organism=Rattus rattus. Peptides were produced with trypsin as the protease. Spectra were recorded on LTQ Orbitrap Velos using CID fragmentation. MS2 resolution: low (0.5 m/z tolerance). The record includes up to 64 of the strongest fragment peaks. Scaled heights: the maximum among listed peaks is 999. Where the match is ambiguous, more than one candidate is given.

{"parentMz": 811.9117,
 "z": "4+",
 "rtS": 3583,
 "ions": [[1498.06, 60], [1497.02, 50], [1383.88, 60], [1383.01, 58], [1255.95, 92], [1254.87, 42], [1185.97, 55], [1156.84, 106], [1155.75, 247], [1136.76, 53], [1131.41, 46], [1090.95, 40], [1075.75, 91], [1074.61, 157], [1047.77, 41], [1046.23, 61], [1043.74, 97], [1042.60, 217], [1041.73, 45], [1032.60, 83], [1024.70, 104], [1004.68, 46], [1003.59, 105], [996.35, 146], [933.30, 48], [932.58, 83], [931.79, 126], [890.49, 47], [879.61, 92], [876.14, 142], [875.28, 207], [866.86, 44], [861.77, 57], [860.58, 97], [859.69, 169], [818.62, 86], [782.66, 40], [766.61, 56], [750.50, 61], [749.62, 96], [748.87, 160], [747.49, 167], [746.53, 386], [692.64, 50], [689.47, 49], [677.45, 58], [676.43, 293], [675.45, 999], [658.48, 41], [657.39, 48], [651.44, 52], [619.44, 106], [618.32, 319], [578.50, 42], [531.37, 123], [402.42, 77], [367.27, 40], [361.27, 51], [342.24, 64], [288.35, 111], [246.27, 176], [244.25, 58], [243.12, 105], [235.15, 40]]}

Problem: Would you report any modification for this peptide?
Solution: Yes. Present: an iTRAQ 8-plex tag on the N-terminus and carbamidomethylation on C18.

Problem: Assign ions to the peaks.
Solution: y2 at 288.35, y3 at 402.42, y4 at 531.37, y5 at 618.32, y5 isotope at 619.44, y6-18 at 657.39, y6 at 675.45, y6 isotope at 676.43, y7 at 746.53, y13(2+) at 749.62, y8 at 859.69, y8 isotope at 860.58, y16(2+) at 875.28, b6 at 879.61, y17(2+) or b15(2+) at 931.79, y18(2+) at 996.35, b7-18 at 1024.70, b7 at 1042.60, b7 isotope at 1043.74, b8 at 1155.75, b8 isotope at 1156.84, b9 at 1254.87, b11 at 1497.02

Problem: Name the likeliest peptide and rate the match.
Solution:
* [+304.2054]-IAEFGGYIVQNPGPDTYC[+57.0215]VIAGSENIR | very high, 99%

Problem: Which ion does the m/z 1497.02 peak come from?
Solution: At m/z 1497.02: b11, corresponding to the first 11 residues (IAEFGGYIVQN), charge 1+.

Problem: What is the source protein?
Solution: DNA ligase (Lig4, A6IWS2, Rattus norvegicus), residues 682 to 708.

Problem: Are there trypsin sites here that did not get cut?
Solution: Missed sites: 0.